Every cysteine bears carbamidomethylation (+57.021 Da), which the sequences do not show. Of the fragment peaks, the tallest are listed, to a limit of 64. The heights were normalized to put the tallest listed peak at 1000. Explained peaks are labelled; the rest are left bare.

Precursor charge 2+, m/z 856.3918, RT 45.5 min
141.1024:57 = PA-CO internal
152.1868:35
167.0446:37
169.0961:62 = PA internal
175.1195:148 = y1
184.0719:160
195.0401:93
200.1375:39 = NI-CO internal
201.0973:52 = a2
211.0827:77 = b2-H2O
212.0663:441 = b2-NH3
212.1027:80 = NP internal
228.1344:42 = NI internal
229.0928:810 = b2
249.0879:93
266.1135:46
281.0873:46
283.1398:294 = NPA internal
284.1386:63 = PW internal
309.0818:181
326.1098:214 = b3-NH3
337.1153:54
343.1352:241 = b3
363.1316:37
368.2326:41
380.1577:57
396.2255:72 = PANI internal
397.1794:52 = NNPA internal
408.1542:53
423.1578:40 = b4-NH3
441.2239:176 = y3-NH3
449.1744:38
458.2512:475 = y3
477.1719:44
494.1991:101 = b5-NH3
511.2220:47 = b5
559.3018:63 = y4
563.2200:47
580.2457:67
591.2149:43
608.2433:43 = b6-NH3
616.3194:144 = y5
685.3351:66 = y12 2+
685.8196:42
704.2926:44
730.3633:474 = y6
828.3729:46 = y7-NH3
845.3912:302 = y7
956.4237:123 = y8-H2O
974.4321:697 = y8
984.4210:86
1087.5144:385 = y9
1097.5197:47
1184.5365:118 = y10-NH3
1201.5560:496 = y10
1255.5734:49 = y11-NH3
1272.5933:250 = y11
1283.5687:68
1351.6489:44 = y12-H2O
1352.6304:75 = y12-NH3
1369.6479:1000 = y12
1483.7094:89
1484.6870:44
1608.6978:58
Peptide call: NNNPANIEDNGTPWR - 99%
PTMs: none
Mass error: -1.1 ppm
Protein's organism: Vibrio anguillarum
Order taken from the database: P13-W14

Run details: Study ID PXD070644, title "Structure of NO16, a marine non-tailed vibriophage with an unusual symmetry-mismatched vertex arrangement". Species in the dataset: Vibrio anguillarum and Elsinorevirus NO16. Recorded for this sample: strain: NO16; material: purified virions; extract: S-Trap trypsin digestion; genome: MH730557. Proteolytic enzyme: trypsin. Instrument used: Orbitrap Exploris 240. Fragmentation used: HCD.